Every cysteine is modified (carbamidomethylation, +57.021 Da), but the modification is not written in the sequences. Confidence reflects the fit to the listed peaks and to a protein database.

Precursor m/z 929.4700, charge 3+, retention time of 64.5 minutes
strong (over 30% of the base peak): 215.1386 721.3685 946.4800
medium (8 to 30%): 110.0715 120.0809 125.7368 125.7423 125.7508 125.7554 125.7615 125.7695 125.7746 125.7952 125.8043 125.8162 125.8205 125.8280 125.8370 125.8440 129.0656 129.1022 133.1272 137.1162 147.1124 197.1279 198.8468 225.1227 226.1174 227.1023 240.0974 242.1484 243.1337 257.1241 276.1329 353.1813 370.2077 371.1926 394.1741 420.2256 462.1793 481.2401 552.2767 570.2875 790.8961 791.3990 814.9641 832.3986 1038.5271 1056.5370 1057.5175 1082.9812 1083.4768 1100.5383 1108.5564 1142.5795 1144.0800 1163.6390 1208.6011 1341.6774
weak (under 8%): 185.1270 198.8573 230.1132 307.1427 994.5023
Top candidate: ELQQAQTTRPESTQIQPQPGFCIK via the M+1 peak
Estimated confidence: 90%
Competing matches: none in contention
PTMs: only the fixed ones; Molecular formula: C119H193N35O40S; Calculated monoisotopic mass: 2784.3865 Da; Share of listed intensity explained: 56%; Cleavages seen: 9 of 23; Organism: Homo sapiens; Order taken from the database: E1-L2, Q6-R9, P10-Q16, P17-Q18, P19-F21, C22-I23
Assigned peaks: 721.3685 [y6+]; 946.4800 [y8+]; 215.1386 [a2+]; 120.0809 [immonium F]; 1057.5175 [y9-NH3+]; 353.1813 [b3-H2O+]; 225.1227 [b2-H2O+]; 243.1337 [b2+]; 1056.5370 [b9+]; 226.1174 [internal-QP]; 257.1241 [internal-QQ]; 242.1484 [internal-LQ]; 1144.0800 [y20++]; 420.2256 [y3+]; 1108.5564 [y19++]; 481.2401 [b4-H2O+]; 227.1023 [internal-PE]; 129.1022 [y1-H2O+]; 552.2767 [b5-H2O+]; 462.1793 [internal-PGFC]; 370.2077 [internal-LQQ]; 1038.5271 [b9-H2O+]; 371.1926 [b3+]; 147.1124 [y1+]; 832.3986 [y7-NH3+]; 570.2875 [b5+]; 230.1132 [internal-QT]

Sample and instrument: The sample derives from Homo sapiens. Recorded for this sample: material: Burkitt lymphoma cells; extract: whole proteome; method: Q Exactive LC-MS/MS. Enzyme used for proteolysis: trypsin. The method of fragmentation was HCD.